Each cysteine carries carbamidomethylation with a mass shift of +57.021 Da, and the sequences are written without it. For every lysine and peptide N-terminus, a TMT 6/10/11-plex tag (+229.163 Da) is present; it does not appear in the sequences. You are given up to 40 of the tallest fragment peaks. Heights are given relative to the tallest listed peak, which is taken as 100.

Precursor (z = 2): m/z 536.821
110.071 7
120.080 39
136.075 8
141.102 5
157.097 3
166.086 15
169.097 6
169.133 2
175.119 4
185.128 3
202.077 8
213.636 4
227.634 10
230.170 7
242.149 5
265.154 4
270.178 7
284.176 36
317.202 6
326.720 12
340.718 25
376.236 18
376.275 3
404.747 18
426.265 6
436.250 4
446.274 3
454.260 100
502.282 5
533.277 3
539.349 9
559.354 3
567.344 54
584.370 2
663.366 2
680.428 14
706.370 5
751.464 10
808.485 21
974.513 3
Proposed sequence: SHILAGVF [confident]
PTMs: only the fixed ones; Bond coverage: 7 of 7; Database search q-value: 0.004; From protein: Uncharacterized protein (EU348_09640, A0A411DM40); Observed mass: 1071.627 Da; Peptide ends: one end was not made by the enzyme
Peak assignments: 110.071 imm H, 120.080 imm F, 157.097 internal GV, 166.086 y1+, 185.128 internal LA, 230.170 intact tag, 242.149 internal LAG, 265.154 y2+, 317.202 b1+, 340.718 b4++, 376.236 b5++, 404.747 b6++, 426.265 a2+, 436.250 b2-H2O+, 454.260 b2+, 539.349 a3+, 567.344 b3+, 680.428 b4+, 751.464 b5+, 808.485 b6+

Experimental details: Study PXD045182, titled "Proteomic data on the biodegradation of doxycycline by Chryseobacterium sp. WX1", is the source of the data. Species of origin: Chryseobacterium sp. P567. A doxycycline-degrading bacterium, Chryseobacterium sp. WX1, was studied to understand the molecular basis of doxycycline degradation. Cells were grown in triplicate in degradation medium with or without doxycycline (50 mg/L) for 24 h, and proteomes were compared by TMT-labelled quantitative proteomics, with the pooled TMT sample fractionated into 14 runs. Sample details: strain: WX1; material: cells; time: 24 h; medium: doxycycline degradation medium. Digestion of the proteins employed trypsin. Instrument and fragmentation method: Orbitrap Exploris 480, HCD.